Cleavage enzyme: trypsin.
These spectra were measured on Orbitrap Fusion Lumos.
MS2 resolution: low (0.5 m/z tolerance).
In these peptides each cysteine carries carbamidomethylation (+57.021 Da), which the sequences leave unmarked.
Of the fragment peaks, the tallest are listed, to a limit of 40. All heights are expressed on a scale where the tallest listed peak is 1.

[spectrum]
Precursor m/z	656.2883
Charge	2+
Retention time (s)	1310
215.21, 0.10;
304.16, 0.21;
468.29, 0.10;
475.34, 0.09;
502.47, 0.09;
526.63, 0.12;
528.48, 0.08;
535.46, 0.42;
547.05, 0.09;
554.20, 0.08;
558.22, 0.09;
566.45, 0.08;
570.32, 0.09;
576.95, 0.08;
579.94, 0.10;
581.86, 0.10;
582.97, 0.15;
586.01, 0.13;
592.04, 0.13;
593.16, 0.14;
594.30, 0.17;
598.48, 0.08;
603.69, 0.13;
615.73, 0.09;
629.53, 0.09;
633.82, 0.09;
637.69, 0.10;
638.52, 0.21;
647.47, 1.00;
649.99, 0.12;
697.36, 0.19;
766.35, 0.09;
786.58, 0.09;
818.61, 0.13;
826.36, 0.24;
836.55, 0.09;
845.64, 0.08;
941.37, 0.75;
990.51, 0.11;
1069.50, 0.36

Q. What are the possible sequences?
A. EIKDEYDDER
Confidence: 99%

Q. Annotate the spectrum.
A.
ion	m/z
parent-H2O^2	647.47
y7	941.37
y8^2	535.46
y8	1069.50
y6	826.36
y2	304.16
y5	697.36
y9-H2O^2	582.97
y9^2	592.04
b8-H2O	990.51
a2	215.21
b4-H2O	468.29

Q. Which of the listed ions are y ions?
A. y2, y5, y6, y7, y8 and y9.

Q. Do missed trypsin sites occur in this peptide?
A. The chain stayed uncut after K3, which makes 1.

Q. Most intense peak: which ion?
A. The ion parent-H2O^2 gives the peak at m/z 647.47; it corresponds to the whole peptide after loss of water.